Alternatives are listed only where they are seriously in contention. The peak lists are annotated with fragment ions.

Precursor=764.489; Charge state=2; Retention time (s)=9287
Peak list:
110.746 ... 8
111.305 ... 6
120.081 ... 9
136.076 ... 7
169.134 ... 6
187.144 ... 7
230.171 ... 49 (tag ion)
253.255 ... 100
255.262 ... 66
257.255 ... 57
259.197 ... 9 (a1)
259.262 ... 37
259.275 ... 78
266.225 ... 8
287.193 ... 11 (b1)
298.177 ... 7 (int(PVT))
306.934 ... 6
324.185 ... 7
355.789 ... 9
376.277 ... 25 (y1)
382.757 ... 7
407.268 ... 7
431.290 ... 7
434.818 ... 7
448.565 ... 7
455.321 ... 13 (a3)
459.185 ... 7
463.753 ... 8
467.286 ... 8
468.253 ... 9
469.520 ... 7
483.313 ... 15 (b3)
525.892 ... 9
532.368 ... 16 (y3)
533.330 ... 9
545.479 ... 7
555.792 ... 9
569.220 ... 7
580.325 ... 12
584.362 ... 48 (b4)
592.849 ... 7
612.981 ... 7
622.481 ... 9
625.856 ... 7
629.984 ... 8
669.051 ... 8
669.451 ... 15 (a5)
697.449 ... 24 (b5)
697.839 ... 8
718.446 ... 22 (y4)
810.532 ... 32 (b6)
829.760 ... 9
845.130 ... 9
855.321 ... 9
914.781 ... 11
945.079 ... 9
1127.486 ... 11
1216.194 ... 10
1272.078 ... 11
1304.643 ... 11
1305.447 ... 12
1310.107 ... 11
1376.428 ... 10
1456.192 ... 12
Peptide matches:
#1 [+229.1629]-GPVTILWGVK[+229.1629] (confidence 99%)
Mods: a TMT 6/10/11-plex tag on the N-terminus and a TMT 6/10/11-plex tag on K10
Molecular formula: C68[13C]8H124N14[15N]2O16
Intensity explained: 28%
From protein: Ras association domain-containing protein 2/4 (MGAL_10B035298, A0A8B6CXF0)
Location: 181-190
Species: Mytilus galloprovincialis
Measured neutral mass: 1526.963 Da
Order not shown by the fragments: P2-V3, G8-V9

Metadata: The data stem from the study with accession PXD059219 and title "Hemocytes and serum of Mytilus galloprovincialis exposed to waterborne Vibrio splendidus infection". Species: Mytilus galloprovincialis. Recorded for this sample: run type: fraction series; material: hemocytes; tmt mix: 5 control and 5 Vibrio splendidus infected pools; fraction: high pH fraction 8. The digesting enzyme was trypsin. Acquisition instrument: LTQ Orbitrap Elite.